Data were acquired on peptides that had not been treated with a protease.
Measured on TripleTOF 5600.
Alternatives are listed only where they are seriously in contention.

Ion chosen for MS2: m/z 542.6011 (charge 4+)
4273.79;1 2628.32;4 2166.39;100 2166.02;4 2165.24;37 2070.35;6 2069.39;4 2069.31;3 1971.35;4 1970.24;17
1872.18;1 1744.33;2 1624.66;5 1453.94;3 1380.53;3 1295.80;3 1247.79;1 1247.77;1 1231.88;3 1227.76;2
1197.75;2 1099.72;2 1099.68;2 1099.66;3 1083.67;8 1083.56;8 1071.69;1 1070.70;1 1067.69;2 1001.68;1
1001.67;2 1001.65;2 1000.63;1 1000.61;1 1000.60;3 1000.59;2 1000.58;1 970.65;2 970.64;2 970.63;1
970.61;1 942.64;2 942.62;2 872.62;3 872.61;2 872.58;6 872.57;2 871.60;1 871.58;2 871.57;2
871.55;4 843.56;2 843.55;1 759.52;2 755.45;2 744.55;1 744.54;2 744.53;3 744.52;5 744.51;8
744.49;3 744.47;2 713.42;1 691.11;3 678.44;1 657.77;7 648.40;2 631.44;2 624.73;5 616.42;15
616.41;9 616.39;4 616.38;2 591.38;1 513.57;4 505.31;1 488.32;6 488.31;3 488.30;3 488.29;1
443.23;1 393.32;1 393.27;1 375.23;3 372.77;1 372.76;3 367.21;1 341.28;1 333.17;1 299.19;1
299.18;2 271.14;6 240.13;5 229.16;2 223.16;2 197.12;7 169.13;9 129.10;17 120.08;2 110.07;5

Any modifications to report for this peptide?
Nope.

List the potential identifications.
PVVKQRVLFVEKKKIRSL (0.99)

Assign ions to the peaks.
m/z 169.13: a2
m/z 616.41: y5
m/z 1083.67: y9-NH3
m/z 744.51: y6
m/z 657.77: y16^3
m/z 197.12: b2
m/z 2070.35: y17
m/z 488.32: y4
m/z 624.73: y15^3
m/z 375.23: y3
m/z 1295.80: b11
m/z 372.76: y6^2
m/z 1001.65: y8
m/z 872.61: y7
m/z 872.57: y14^2
m/z 120.08: F immonium
m/z 1067.69: b9
m/z 648.40: b11^2
m/z 1872.18: y15
m/z 1247.79: y10